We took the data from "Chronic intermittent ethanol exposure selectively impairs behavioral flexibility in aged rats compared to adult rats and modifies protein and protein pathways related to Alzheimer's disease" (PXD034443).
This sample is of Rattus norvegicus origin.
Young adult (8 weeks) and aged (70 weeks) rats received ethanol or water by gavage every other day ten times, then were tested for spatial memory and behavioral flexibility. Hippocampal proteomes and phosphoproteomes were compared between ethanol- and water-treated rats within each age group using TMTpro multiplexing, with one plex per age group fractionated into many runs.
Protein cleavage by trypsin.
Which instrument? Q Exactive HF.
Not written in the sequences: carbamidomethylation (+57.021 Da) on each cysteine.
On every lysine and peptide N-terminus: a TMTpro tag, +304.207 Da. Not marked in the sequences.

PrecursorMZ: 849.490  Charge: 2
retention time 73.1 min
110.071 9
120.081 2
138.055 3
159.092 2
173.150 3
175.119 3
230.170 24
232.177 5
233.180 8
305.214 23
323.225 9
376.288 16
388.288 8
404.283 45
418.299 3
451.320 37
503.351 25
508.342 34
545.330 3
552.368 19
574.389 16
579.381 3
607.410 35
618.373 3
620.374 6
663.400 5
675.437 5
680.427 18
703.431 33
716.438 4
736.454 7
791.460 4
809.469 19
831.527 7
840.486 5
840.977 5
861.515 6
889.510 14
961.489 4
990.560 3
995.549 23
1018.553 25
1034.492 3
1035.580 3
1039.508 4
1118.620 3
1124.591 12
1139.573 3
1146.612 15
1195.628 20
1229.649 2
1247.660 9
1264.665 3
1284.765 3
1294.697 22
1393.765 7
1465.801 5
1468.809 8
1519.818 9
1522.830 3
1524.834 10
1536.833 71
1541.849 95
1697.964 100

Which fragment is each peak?
451.32: y1, 552.37: y2, 680.43: y3, 809.47: y4, 995.55: y5, 1124.59: y6, 1195.63: y7, 1294.70: y8, 404.28: b1, 503.35: b2, 574.39: b3, 703.43: b4, 889.51: b5, 1018.55: b6, 1146.61: b7, 1247.66: b8, 663.40: y3-NH3, 791.46: y4-H2O, 1229.65: b8-H2O, 376.29: a1, 675.44: a4, 861.52: a5, 990.56: a6, 1118.62: a7, 840.49: prec-H2O^2+, 840.98: prec-NH3^2+, 1697.96: prec, 159.09: imm(W), 305.21: intact tag

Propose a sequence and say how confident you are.
VVAEWEQTK - near certain, 99%

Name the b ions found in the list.
b1, b2, b3, b4, b5, b6, b7 and b8.

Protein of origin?
Transmembrane protein 130 (Tmem130, A0ABK0M060), residues 234 to 242; number of other genes with the same peptide: 1.

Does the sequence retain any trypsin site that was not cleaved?
Zero.

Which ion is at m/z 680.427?
For m/z 680.427, the assignment is y3: the last 3 residues (QTK), charge 1+.